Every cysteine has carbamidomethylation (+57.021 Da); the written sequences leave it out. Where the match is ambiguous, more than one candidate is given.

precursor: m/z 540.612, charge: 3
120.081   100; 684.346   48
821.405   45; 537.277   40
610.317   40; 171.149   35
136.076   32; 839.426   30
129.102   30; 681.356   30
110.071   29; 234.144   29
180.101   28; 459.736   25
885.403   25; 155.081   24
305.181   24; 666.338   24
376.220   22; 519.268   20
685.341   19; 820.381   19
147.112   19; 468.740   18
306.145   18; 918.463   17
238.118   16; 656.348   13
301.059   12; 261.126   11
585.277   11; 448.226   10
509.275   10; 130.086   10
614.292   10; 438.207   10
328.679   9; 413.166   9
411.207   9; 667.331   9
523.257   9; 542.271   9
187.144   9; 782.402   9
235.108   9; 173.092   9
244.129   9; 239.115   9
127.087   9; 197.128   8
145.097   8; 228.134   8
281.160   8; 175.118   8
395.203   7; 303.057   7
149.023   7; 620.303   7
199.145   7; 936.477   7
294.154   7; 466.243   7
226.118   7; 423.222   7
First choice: VGHTAAFPGTAAYAASK - very strong, 99%
Modified residues: none
Theoretical neutral mass: 1618.8104 Da
Bond coverage: 13 of 16
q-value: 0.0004
Peptide ends: one end was not made by the enzyme
Fragment matches: H immonium at 110.071, F immonium at 120.081, internal PG-CO at 127.087, a2 at 129.102, y1-NH3 at 130.086, Y immonium at 136.076, internal TA-CO at 145.097, y1 at 147.112, internal PG at 155.081, internal TA at 173.092, y4-NH3²⁺ at 180.101, internal TAA-H2O at 226.118, y2 at 234.144, internal AY at 235.108, internal HT at 239.115, internal TAA at 244.129, b3 at 294.154, y3 at 305.181, internal AAY at 306.145, y4 at 376.220, b4 at 395.203, y9-H2O²⁺ at 411.207, b5-H2O at 448.226, y10-H2O²⁺ at 459.736, b5 at 466.243, y10²⁺ at 468.740, b6-H2O at 519.268, b6 at 537.277, y11²⁺ at 542.271, y6 at 610.317, a7 at 656.348, b7-H2O at 666.338, y7 at 681.356, b7 at 684.346, y8 at 782.402, y9-H2O at 821.405, y9 at 839.426, y10-H2O at 918.463, y10 at 936.477

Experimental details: For digestion, trypsin was used. Instrument: Q Exactive; fragmentation: HCD.